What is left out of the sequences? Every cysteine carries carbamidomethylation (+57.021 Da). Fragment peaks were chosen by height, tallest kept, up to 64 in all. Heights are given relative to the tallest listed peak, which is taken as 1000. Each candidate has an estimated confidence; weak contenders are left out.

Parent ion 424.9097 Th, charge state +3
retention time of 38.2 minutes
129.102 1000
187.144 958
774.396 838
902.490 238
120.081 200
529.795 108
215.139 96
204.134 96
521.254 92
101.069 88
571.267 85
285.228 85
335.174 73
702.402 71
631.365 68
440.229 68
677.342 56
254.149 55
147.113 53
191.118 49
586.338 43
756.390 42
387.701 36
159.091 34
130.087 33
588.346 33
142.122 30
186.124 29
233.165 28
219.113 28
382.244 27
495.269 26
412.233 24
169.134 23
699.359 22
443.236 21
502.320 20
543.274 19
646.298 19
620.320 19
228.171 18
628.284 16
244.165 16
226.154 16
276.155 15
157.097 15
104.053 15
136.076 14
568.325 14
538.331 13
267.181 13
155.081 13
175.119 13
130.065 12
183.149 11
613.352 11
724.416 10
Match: TLGVKPGVWMGK
ID confidence: 99%
Calculated mass: 1271.7060 Da
Precursor error: +1.0 ppm
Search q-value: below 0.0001
Organism: Sordaria macrospora
Assignments:
* 129.10 = y1-H2O
* 187.14 = a2
* 774.40 = y7
* 902.49 = y8
* 529.80 = y10++
* 215.14 = b2
* 204.13 = y2
* 521.25 = y4
* 571.27 = int PGVWM
* 335.17 = y3
* 440.23 = int PGVW
* 677.34 = y6
* 254.15 = b3-H2O
* 147.11 = y1
* 586.34 = y11++
* 387.70 = y7++
* 159.09 = Imm-W
* 130.09 = y1-NH3
* 186.12 = y2-H2O
* 382.24 = int GVKP
* 443.24 = y8-NH3++
* 620.32 = y5
* 228.17 = int VK
* 244.17 = a3
* 226.15 = int KP
* 157.10 = int GV
* 104.05 = Imm-M
* 155.08 = int PG

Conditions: The biological material was derived from Sordaria macrospora. Conditions of this sample: strain: R19027 (wild type); genotype: wild type; genome: PRJNA391581; material: mycelium; time: 7 days; medium: BMM liquid medium; method: trypsin digestion, pH 8. The enzyme used for digestion was trypsin.